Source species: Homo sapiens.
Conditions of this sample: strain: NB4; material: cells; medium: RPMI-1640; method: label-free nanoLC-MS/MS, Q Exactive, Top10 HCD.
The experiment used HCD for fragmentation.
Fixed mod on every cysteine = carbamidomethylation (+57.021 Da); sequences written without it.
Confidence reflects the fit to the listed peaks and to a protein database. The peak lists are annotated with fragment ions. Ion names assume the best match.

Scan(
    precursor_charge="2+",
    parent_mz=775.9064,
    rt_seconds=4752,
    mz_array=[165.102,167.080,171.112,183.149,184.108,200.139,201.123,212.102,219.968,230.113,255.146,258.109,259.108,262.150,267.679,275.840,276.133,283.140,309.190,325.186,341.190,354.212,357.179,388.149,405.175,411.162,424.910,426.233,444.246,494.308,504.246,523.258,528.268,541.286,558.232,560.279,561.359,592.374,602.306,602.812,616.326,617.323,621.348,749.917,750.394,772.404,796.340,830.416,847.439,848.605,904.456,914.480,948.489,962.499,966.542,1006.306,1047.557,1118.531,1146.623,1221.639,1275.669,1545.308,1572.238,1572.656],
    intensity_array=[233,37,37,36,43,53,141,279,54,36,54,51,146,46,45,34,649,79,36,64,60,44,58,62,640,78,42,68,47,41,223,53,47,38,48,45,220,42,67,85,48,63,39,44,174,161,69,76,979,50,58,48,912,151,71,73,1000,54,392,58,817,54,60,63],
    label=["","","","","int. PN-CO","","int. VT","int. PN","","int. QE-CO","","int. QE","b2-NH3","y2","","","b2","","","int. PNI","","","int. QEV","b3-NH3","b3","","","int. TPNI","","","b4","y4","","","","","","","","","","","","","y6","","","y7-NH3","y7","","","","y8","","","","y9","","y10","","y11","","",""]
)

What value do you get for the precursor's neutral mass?
Take the m/z, subtract 1.00728, multiply what remains by 2, and you get 1549.798 Da.

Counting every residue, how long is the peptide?
Length: 13 residues.

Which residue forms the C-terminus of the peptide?
It is arginine (R).

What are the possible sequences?
1. FQEVVTPNIFNSR, probability 0.90